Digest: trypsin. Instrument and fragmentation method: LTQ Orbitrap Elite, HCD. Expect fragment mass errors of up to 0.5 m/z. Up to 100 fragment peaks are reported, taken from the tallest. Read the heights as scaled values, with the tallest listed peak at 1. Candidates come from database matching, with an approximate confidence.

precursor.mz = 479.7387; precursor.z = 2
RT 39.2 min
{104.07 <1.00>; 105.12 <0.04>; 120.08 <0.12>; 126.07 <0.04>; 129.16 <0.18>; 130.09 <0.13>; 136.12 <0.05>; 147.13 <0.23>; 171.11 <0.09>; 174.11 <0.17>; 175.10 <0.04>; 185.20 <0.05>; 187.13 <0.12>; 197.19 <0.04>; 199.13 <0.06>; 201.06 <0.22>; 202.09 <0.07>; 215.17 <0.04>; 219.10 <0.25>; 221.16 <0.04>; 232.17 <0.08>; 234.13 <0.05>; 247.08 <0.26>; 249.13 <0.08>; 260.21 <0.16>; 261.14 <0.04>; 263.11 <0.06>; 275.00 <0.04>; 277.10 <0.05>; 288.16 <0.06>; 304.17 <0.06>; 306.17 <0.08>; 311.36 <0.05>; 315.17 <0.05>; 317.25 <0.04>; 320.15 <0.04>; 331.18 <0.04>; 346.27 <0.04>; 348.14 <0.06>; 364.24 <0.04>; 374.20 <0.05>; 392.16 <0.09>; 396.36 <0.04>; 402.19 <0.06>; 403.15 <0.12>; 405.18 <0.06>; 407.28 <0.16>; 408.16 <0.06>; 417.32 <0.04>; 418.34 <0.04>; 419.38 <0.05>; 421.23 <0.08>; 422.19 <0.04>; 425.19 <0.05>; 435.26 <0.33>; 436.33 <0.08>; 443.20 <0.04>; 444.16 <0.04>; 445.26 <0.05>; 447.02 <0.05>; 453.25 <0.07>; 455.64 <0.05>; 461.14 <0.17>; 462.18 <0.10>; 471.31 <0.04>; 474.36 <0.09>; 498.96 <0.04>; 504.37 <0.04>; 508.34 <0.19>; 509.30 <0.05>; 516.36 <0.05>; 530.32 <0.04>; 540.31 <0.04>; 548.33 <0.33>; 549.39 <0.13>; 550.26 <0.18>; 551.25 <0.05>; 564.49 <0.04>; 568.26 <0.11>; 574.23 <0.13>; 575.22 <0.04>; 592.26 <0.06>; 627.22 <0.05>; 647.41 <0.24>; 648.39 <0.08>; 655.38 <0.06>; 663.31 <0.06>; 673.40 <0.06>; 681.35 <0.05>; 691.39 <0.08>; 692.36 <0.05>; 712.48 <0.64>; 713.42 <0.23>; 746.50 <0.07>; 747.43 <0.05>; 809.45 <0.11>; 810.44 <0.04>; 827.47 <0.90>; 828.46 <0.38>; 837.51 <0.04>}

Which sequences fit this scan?
MDGFTFIK, probability 99%

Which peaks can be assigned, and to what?
imm(F) 120.08, y1-H2O 129.16, y1 147.13, a2 219.10, b2 247.08, y2 260.21, b3 304.17, y3 407.28, y3 M+1 408.16, y4 508.34, y4 M+1 509.30, y5 655.38, b6-H2O 681.35, y6 712.48, y6 M+1 713.42, y7-H2O 809.45, y7 827.47, y7 M+1 828.46

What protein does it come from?
Chemotaxis protein CheY (cheY-2, Q72AC4, Nitratidesulfovibrio vulgaris), residues 60 to 67.

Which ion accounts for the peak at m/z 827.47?
m/z: 827.47 | Ion: y7 | Description: the last 7 residues (DGFTFIK), charge 1+

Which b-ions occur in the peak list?
b2 and b3.

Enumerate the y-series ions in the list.
y1, y2, y3, y4, y5, y6 and y7.